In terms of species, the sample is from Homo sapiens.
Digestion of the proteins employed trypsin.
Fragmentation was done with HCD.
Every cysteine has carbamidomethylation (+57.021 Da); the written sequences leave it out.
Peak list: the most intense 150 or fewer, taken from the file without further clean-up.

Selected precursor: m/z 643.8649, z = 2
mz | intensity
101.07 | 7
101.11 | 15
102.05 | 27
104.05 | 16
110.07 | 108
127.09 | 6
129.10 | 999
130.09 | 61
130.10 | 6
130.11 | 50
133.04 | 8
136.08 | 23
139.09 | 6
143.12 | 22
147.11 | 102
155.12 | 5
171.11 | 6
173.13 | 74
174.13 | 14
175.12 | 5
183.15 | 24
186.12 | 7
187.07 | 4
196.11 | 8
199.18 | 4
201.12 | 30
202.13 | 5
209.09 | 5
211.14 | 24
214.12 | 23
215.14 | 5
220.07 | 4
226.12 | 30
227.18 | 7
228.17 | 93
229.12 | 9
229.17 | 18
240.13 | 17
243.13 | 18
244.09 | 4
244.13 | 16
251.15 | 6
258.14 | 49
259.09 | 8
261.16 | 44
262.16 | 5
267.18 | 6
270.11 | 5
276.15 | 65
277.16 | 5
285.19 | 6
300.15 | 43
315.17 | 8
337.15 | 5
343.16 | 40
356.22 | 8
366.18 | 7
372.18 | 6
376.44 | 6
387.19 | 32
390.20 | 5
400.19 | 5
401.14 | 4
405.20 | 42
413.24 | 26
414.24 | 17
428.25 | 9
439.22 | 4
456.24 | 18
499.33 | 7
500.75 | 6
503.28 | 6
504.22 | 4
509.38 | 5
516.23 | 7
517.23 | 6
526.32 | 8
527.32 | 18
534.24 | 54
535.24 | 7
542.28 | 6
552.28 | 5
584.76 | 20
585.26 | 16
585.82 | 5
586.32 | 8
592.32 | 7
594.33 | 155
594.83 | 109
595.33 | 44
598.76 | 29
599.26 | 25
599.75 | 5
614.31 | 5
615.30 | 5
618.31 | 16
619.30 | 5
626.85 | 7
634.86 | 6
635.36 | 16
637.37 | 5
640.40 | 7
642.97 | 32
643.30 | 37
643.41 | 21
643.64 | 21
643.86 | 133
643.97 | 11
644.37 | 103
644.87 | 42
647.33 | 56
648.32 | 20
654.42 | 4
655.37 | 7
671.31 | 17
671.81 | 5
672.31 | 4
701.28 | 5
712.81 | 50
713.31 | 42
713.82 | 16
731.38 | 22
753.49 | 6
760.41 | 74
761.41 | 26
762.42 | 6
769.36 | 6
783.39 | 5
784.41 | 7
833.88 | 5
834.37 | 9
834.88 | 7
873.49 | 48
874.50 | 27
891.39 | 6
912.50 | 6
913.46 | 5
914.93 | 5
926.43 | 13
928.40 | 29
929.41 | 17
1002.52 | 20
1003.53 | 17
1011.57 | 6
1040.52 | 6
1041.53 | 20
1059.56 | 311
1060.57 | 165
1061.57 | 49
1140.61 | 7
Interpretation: VKGEILLEEEK (prob. 99%)
Modifications: none; Precursor error: +1.8 ppm; Intensity explained: 71%; Bond coverage: 10 of 10; Source protein: Telomere-associated protein RIF1 (RIF1, Q5UIP0); Position in protein: 1035-1045; Species: Homo sapiens; Measured neutral mass: 1285.715 Da; Order taken from the database: none
Interpreted peaks: y1-18 (129.10), y9 (1059.56), y9 M+1 (1060.57), y10^2 (594.33), precursor^2 (643.86), y10^2 M+1 (594.83), precursor^2 M+1 (644.37), y1 (147.11), b2 (228.17), y6 (760.41), y2 (276.15), y1-17 (130.09), y5 (647.33), y4 (534.24), y1-18 M+1 (130.11), y2-18 (258.14), y9 M+2 (1061.57), y7 (873.49), y10^2 M+2 (595.33), int(GEI) (300.15), precursor^2 M+2 (644.87), y3 (405.20), y3-18 (387.19), y7 M+1 (874.50), Imm-E (102.05), int(GEIL) (413.24), b2-17 (211.14), y8 (1002.52), b5 (527.32), int(EI) (243.13), b2 M+1 (229.17), b4 (414.24), y8 M+1 (1003.53), precursor-17^2 (635.36), Imm-K (101.11), y7-18^2 (428.25), int(EIL) (356.22), int(KGE) (315.17), int(EE) (259.09), b10 (1140.61), b6 (640.40), y4 M+1 (535.24), int(KG) (186.12), a5 (499.33), y4-18 (516.23), int(IL) (227.18), b9 (1011.57), precursor-18^2 (634.86), b3-18 (267.18), b7 (753.49), b3 (285.19), y2 M+1 (277.16), y10-17^2 (585.82), int(EI-28) (215.14), int(GE) (187.07), int(IL-28) (199.18)